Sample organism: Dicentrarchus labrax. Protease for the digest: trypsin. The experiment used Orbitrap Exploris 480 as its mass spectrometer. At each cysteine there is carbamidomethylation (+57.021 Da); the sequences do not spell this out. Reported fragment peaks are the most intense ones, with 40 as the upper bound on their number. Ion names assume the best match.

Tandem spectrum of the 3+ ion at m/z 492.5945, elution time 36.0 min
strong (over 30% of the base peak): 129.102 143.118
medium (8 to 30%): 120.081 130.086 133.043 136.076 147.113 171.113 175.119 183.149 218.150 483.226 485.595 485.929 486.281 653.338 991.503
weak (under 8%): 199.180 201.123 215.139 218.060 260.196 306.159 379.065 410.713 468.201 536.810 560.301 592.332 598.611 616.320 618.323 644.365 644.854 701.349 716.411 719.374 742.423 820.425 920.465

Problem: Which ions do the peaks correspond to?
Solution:
  147.113 y1
  260.196 y2
  920.465 y7
  991.503 y8
  560.301 y9++
  653.338 y11++
  171.113 b2
  129.102 y1-H2O
  130.086 y1-NH3
  143.118 a2
  133.043 immonium C(cam)

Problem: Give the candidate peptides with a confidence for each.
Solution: AVADKACNCLLLK (almost certain)

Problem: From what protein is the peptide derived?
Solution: phosphopyruvate hydratase (eno1a, A0A8C4I1K9), residues 349 to 361.

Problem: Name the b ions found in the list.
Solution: b2.

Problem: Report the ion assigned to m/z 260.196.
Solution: Identity of m/z 260.196: y2 - the last 2 residues (LK), charge 1+.

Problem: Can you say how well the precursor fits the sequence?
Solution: Calculation gives m/z 492.5951, hence an error of -1.3 ppm.